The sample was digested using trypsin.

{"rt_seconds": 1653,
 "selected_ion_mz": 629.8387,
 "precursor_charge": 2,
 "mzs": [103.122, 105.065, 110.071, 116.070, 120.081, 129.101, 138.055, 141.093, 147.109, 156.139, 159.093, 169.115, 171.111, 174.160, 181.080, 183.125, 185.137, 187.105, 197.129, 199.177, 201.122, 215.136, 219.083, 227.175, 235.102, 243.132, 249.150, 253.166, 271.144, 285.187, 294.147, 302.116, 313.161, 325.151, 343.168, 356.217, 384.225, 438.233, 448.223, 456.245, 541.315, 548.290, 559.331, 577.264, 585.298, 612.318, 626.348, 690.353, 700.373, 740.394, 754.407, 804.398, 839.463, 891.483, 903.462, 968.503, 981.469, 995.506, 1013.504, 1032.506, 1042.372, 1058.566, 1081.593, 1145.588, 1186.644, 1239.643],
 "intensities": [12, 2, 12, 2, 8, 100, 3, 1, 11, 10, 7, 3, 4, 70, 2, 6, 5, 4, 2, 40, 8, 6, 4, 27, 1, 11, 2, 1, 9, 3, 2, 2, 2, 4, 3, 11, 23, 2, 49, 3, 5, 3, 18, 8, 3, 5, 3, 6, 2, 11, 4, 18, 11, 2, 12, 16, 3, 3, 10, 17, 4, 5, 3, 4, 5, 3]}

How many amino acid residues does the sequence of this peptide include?
Residues: 11.

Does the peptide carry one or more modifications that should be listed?
Yes, list oxidation on M10.

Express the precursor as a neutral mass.
It comes to 1257.663 Da, via (m/z − 1.00728) × 2.

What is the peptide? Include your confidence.
1) ILEVNIEPGM(+15.99)K 0.99

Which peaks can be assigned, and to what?
m/z 129.101: y1-H2O
m/z 199.177: a2
m/z 227.175: b2
m/z 294.147: y2
m/z 302.116: int. PGM(+15.99)
m/z 356.217: b3
m/z 384.225: y4-CH4SO
m/z 448.223: y4
m/z 456.245: int. LEVN
m/z 577.264: y5
m/z 626.348: y6-CH4SO
m/z 690.353: y6
m/z 740.394: y7-CH4SO
m/z 804.398: y7
m/z 839.463: y8-CH4SO
m/z 891.483: b8-NH3
m/z 903.462: y8
m/z 968.503: y9-CH4SO
m/z 1032.506: y9
m/z 1081.593: y10-CH4SO
m/z 1145.588: y10

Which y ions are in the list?
y2, y4, y5, y6, y7, y8, y9 and y10.